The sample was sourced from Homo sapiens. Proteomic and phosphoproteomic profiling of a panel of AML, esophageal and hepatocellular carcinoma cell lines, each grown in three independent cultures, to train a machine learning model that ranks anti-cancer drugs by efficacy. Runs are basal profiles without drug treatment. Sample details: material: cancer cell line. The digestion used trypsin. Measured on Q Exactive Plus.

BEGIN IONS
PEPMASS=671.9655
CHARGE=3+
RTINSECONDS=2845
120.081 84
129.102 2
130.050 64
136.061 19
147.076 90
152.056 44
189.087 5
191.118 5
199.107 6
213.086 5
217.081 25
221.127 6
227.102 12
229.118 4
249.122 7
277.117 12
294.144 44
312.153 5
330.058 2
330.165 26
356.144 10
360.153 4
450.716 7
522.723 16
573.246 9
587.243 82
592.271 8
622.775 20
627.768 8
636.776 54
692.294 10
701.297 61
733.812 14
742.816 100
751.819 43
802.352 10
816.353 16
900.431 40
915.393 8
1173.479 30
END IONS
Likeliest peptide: PEEVHHGEEEVETFAFQ
Confidence: 0.99
Modified residues: none | Calculated mass: 2012.8752 Da | Mass error: -0.3 ppm | Intensity explained: 79% | Bond coverage: 11 of 16 | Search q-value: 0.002 | Specificity: one end was not made by the enzyme | Residues whose order the peaks leave open: P1-E2, V4-H5, H6-E8, F14-A15
Peak annotations: y1 (147.076), y2 (294.144), b2 (227.102), b3 (356.144), b5 (592.271), b8 (915.393), b9^2 (522.723), b10 (1173.479), b10^2 (587.243), b11^2 (636.776), b12^2 (701.297), b13^2 (751.819), y1-17 (130.050), y2-17 (277.117), b11-18^2 (627.768), b12-18^2 (692.294), b13-18^2 (742.816), b14-18^2 (816.353), a2 (199.107), internal TF-28 (221.127), internal EV (229.118), internal TF (249.122), internal VET-18 (312.153), internal VET (330.165), imm(F) (120.081)